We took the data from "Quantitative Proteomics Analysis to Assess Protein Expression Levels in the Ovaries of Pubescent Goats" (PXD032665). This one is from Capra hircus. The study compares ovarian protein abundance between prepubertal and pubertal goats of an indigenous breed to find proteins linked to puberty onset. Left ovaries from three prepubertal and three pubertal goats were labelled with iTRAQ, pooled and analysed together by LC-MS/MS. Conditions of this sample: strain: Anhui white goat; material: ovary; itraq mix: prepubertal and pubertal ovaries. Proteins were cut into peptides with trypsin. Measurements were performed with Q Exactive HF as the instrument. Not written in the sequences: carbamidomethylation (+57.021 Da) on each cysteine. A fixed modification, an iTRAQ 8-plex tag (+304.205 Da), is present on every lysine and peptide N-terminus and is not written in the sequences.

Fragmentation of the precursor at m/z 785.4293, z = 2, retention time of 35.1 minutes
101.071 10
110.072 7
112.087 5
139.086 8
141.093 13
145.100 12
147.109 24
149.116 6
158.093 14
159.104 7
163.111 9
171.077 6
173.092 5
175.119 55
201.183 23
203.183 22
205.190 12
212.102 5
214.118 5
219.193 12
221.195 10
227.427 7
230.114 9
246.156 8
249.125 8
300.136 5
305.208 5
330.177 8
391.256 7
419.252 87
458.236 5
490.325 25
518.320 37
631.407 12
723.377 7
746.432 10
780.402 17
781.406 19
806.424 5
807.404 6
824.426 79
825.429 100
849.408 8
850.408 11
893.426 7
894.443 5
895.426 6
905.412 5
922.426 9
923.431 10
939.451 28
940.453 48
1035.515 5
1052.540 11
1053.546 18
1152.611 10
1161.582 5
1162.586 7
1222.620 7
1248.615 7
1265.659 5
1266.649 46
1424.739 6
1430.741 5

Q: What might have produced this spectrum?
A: NVIN(+0.98)TFTQTAR
Estimated probability: 99%
Alternatives: none close

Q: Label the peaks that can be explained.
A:
175.12,y1
246.16,y2
723.38,y6
824.43,y7
939.45,y8
1052.54,y9
419.25,b1
518.32,b2
631.41,b3
746.43,b4
158.09,y1-NH3
330.18,y3-NH3
458.24,y4-NH3
806.42,y7-H2O
807.40,y7-NH3
922.43,y8-NH3
1035.52,y9-NH3
391.26,a1
490.33,a2
173.09,internal-TA
212.10,internal-TQ-H2O
230.11,internal-TQ
249.13,internal-TF
101.07,immonium Q
112.09,immonium R-NH3
923.43,y8-NH3 13C

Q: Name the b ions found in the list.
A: b1, b2, b3 and b4.

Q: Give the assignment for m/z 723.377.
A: It is y6 at m/z 723.377: the last 6 residues (FTQTAR), charge 1+.

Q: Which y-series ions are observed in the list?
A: y1, y2, y6, y7, y8 and y9.

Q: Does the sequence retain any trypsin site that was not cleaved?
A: Missed cleavages: none.